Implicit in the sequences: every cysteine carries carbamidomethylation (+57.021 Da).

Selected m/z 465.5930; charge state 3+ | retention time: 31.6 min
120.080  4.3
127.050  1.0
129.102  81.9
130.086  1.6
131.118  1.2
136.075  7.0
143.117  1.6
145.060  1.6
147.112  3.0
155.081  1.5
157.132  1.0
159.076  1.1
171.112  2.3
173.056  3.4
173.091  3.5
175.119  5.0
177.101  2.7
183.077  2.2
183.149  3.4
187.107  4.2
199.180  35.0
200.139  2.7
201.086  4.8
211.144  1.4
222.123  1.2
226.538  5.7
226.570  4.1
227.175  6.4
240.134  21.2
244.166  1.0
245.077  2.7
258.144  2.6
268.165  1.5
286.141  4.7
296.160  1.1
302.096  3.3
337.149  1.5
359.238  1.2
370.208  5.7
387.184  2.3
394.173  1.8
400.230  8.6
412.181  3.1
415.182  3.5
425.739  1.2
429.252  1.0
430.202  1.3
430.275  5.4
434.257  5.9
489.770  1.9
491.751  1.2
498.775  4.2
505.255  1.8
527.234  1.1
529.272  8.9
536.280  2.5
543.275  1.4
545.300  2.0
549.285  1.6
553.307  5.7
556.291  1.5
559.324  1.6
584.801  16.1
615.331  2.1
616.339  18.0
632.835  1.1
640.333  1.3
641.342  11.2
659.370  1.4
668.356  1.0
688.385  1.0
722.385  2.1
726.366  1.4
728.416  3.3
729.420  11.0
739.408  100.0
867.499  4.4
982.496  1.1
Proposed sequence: ILGDEKPIEGRPA
Estimated confidence: 0.99
Mods: none; Calculated monoisotopic mass: 1393.7565 Da; Matched intensity: 56%; Cleavages seen: 9 of 12; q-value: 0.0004; Protein's organism: Fervidobacterium pennivorans; Precursor neutral mass: 1393.757 Da; Termini: one end was not made by the enzyme
Marked peaks: internal LG-CO (143.117) | internal GD-CO (145.060) | internal LG (171.112) | internal GD (173.056) | internal PI-CO (183.149) | y2+ (187.107) | a2+ (199.180) | internal PI (211.144) | b2+ (227.175) | internal EK-H2O (240.134) | internal DE (245.077) | internal EK (258.144) | internal LGD (286.141) | internal GDE (302.096) | y7++ (370.208) | y4+ (400.230) | internal LGDE (415.182) | y8-NH3++ (425.739) | y8++ (434.257) | y9++ (498.775) | y5+ (529.272) | internal PIEGR (553.307) | y10++ (556.291) | y11++ (584.801) | y12-NH3++ (632.835) | y12++ (641.342) | y7-NH3+ (722.385) | y7+ (739.408) | y8+ (867.499)

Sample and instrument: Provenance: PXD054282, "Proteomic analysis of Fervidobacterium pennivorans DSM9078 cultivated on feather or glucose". Sample species: Fervidobacterium pennivorans DSM 9078. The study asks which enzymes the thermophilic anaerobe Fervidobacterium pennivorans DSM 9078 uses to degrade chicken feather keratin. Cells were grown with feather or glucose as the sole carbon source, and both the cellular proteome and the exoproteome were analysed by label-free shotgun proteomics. Recorded for this sample: strain: DSM 9078; genome: CP003260. The peptides come from proteins digested with trypsin. Acquisition was done on Orbitrap Exploris 480.